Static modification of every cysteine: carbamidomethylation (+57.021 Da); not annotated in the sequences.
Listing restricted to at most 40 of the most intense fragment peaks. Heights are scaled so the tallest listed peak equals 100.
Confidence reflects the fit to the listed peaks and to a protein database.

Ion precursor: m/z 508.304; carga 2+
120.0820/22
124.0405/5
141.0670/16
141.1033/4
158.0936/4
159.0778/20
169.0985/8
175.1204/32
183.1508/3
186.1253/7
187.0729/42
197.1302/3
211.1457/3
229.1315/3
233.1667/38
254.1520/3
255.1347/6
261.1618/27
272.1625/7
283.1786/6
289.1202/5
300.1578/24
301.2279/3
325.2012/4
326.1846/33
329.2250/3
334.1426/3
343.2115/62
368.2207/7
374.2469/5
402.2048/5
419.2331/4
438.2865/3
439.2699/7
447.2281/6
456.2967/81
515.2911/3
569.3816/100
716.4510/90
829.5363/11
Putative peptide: GEIFLLPAR
How sure: 99%
Modifications: none; Monoisotopic mass: 1014.5862 Da; Matched intensity: 90%; Organism: Homo sapiens; Precursor neutral mass: 1014.593 Da; Residues the ladder does not order: G1-E2, P7-A8
Peak identities:
120.0820 imm. F
141.1033 int. PA-CO
158.0936 y1-NH3
159.0778 a2
169.0985 int. PA
175.1204 y1
183.1508 int. LP-CO
187.0729 b2
211.1457 int. LP
229.1315 y2-NH3
233.1667 int. IF-CO
261.1618 int. IF
272.1625 a3
300.1578 b3
325.2012 y3-H2O
326.1846 y3-NH3
343.2115 y3
374.2469 int. IFL
419.2331 a4
438.2865 y4-H2O
439.2699 y4-NH3
447.2281 b4
456.2967 y4
569.3816 y5
716.4510 y6
829.5363 y7

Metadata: Source species: Homo sapiens. Fragmented using HCD.